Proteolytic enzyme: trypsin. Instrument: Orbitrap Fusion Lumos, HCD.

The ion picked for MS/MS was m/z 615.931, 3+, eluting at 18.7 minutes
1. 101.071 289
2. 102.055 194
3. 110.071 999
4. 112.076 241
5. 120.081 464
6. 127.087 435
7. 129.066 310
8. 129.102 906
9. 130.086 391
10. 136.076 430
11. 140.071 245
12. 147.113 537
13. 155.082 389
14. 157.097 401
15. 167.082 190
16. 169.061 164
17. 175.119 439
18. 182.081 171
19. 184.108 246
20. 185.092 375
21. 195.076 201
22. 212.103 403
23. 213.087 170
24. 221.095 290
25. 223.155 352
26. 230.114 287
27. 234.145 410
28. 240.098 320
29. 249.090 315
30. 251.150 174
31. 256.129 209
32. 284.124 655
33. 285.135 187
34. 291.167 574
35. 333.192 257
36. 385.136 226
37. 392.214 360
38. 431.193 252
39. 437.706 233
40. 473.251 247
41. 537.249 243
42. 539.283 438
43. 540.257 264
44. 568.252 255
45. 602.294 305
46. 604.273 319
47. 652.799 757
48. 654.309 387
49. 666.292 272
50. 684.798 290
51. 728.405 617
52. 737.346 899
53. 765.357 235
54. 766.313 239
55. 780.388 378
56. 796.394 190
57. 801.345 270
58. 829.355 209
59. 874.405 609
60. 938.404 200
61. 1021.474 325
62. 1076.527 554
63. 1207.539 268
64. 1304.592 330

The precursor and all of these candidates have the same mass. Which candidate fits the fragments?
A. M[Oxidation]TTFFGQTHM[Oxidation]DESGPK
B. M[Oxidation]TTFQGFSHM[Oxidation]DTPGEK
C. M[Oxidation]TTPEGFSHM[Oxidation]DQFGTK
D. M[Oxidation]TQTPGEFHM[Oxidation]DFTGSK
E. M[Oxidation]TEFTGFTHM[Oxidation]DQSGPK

M[Oxidation]TQTPGEFHM[Oxidation]DFTGSK (D). Count of matched b and y ions: 3 for A, 3 for B, 2 for C, 10 for D and 2 for E.

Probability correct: 0.99
Annotation: {"101.071": "immonium Q", "102.055": "immonium E", "110.071": "immonium H", "120.081": "immonium F", "129.102": "y1-18", "130.086": "y1-17", "147.113": "y1", "185.092": "b2-64", "221.095": "a2", "234.145": "y2", "249.090": "b2", "256.129": "internal-TPG", "284.124": "internal-PGE", "291.167": "y3", "392.214": "y4", "431.193": "internal-PGEF", "539.283": "y5", "568.252": "internal-PGEFH", "652.799": "y12-64^2", "654.309": "y6", "684.798": "y12^2", "737.346": "y7-64", "801.345": "y7", "874.405": "y8-64", "938.404": "y8", "1021.474": "y9-64", "1207.539": "y11-64", "1304.592": "y12-64"}